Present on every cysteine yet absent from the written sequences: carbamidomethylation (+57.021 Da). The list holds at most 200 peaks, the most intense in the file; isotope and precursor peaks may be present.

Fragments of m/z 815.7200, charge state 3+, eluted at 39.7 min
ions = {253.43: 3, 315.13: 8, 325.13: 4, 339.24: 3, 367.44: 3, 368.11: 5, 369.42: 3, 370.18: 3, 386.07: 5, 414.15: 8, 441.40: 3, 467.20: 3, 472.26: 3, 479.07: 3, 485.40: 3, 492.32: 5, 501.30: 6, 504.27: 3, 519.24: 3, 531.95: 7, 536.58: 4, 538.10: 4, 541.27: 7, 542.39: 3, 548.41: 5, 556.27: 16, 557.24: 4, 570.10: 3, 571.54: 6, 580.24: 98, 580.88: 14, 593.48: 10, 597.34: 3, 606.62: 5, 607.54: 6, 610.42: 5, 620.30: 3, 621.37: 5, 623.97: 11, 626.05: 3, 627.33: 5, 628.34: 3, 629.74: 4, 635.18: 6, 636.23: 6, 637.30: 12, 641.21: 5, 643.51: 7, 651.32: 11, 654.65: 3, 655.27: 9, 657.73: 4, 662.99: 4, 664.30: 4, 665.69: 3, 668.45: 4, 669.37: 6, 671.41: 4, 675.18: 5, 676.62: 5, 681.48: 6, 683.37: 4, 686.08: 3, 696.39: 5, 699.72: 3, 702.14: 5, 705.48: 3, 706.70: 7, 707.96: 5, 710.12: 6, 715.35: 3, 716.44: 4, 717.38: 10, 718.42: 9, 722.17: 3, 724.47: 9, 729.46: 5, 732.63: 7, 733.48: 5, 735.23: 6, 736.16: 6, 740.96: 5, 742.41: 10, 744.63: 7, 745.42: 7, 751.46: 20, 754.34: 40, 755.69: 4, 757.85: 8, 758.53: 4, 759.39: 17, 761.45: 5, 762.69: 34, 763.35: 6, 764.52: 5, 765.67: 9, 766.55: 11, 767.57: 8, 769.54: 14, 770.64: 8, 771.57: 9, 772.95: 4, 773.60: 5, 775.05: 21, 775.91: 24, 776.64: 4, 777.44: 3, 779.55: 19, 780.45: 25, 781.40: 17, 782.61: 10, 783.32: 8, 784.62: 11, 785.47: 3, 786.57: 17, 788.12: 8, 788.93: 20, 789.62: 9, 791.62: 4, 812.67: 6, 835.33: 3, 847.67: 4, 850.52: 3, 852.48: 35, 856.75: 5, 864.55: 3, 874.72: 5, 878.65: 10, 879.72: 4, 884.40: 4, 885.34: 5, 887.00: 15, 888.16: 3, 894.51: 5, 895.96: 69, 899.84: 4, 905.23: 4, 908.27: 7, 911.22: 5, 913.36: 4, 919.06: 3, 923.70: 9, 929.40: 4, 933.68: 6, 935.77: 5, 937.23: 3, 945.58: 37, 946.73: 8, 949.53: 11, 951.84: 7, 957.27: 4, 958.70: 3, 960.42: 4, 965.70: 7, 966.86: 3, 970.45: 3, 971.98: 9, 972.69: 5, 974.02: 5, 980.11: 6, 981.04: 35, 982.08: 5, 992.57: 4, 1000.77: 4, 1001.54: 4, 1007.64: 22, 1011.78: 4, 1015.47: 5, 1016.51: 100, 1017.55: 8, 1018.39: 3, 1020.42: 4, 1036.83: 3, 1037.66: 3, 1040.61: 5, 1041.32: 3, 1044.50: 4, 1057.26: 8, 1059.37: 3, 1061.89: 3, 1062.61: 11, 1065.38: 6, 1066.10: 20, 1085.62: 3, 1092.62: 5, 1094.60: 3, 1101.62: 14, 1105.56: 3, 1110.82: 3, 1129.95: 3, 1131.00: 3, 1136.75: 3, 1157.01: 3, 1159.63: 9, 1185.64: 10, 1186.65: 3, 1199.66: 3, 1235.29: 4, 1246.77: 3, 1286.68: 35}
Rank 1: DGAAVAAVSADRDSPPCSGLNATSR (confidence 0.99)
Mods: only the fixed ones | Calculated mass: 2444.1350 Da | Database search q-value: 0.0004 | From protein: Gap junction gamma-2 protein (Gjc2, Q80XF7) | Species: Rattus norvegicus | Neutral mass: 2444.138 Da
Peak labels:
- 1016.51: y20(2+)
- 580.24: y11(2+)
- 895.96: y17(2+)
- 945.58: y18(2+)
- 852.48: y16(2+)
- 1286.68: b14
- 981.04: y19(2+)
- 1007.64: y20-H2O(2+)
- 1066.10: y21(2+)
- 759.39: y14(2+)
- 556.27: b7
- 1101.62: y22(2+)
- 637.30: b8-H2O
- 949.53: b20(2+)
- 1062.61: y10
- 623.97: y12(2+)
- 742.41: b9
- 1159.63: y11
- 655.27: b8
- 414.15: b5
- 315.13: b4
- 557.24: b7 13C
- 1199.66: b13

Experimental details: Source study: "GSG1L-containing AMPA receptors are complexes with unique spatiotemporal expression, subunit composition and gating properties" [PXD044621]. The specimen is from Rattus norvegicus. The sample: material: brain membranes; extract: affinity purified protein complexes, in-gel tryptic digest. Enzyme used for proteolysis: trypsin. The experiment used LTQ Orbitrap Elite as its mass spectrometer. MS2 resolution: low (0.5 m/z tolerance).